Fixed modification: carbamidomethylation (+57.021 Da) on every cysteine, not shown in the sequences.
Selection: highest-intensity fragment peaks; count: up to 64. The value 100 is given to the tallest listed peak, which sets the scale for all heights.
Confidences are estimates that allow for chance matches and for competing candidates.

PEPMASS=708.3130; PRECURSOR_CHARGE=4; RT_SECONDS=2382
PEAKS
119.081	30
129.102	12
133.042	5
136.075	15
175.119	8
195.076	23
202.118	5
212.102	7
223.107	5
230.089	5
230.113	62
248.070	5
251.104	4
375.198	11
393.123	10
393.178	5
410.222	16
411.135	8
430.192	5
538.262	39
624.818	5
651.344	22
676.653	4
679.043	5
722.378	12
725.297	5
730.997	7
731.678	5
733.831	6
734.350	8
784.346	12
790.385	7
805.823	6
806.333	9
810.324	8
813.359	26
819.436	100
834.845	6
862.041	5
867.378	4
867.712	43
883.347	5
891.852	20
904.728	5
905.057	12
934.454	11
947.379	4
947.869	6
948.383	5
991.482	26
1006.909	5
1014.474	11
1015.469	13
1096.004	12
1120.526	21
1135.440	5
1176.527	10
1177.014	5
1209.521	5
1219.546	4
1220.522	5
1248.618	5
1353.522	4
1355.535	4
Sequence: TQYSCYCCKLSMKEGDPAIYAER
Reliability: confident, 99%
PTMs: only the fixed ones
Molecular formula: C119H184N32O40S4
Calculated mass: 2829.2230 Da
Precursor mass error: -0.1 ppm
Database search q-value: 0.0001
Protein: Testin (TES, Q9UGI8)
Residues: 232-254
Taxon: Homo sapiens
Measured neutral mass: 2829.223 Da
Residues the ladder does not order: T1-Q2, C7-K9, L10-M12, A21-E22
Peak assignments:
* 133.04 = imm C(cam)
* 136.08 = imm Y
* 175.12 = y1
* 202.12 = a2
* 212.10 = b2-H2O
* 223.11 = int. YS-CO
* 230.11 = b2
* 248.07 = int. SC
* 251.10 = int. YS
* 375.20 = y3
* 393.12 = int. YSC-H2O
* 393.18 = b3
* 410.22 = y7^2+
* 411.14 = int. YSC
* 430.19 = int. KEGD
* 538.26 = y4
* 624.82 = y11^2+
* 651.34 = y5
* 676.65 = y17^3+
* 722.38 = y6
* 731.00 = y18^3+
* 784.35 = y19^3+
* 790.39 = y14^2+
* 813.36 = y20^3+
* 819.44 = y7
* 867.71 = y21^3+
* 934.45 = y8
* 991.48 = y9
* 1014.47 = y17^2+
* 1096.00 = y18^2+
* 1120.53 = y10
* 1219.55 = y20^2+
* 1248.62 = y11

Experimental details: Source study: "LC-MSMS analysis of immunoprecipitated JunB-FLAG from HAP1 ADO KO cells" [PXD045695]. Taxonomy: Homo sapiens. Sample details: strain: HAP1; material: cells; genotype: ADO knockout, transfected with JUNB-FLAG plasmid; health: chronic myelogenous leukemia derived cell line; treatment: non-targeting control siRNA; dose: 25 nM siRNA; medium: IMDM; extract: JUNB-FLAG immunoprecipitation (Flag-Trap), Arg-C digest. Spectra were recorded on Orbitrap Eclipse using HCD fragmentation.